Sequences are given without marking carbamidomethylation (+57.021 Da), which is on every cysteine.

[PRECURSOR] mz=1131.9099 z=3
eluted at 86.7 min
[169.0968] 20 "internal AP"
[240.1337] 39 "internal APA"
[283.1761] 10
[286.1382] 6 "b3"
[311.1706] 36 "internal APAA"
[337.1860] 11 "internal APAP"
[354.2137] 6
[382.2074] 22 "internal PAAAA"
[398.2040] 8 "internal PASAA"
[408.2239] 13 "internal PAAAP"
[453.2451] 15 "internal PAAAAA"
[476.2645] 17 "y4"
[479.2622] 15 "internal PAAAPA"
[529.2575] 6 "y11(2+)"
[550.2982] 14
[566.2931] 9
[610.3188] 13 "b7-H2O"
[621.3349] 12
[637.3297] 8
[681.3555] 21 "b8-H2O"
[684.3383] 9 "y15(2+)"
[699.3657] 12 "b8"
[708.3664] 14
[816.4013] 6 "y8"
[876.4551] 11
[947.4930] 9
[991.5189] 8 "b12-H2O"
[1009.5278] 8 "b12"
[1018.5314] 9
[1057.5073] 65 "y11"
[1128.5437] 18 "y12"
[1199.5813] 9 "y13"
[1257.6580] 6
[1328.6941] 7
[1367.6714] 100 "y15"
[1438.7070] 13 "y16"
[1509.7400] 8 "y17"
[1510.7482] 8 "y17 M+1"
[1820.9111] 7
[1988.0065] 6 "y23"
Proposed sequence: ADVIGATAPAAAPASAAPAPAAAAAPAAAPSGPGADMVAR, 90%
Modified residues: none
Elemental formula: C146H237N43O48S
Share of listed intensity explained: 81%
Cleavages seen: 12 of 39
Protein match: Acetyltransferase component of pyruvate dehydrogenase complex (pdhC, Q5LR87)
Observed mass: 3392.708 Da

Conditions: The study covers Alteromonas macleodii and Ruegeria pomeroyi DSS-3. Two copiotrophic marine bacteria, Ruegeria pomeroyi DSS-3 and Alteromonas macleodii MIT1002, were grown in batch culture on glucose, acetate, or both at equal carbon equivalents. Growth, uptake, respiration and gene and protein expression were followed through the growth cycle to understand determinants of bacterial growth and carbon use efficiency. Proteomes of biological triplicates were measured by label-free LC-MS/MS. Recorded for this sample: strain: DSS-3; material: cells; medium: acetate. Digestion: trypsin. Instrument = Orbitrap Fusion.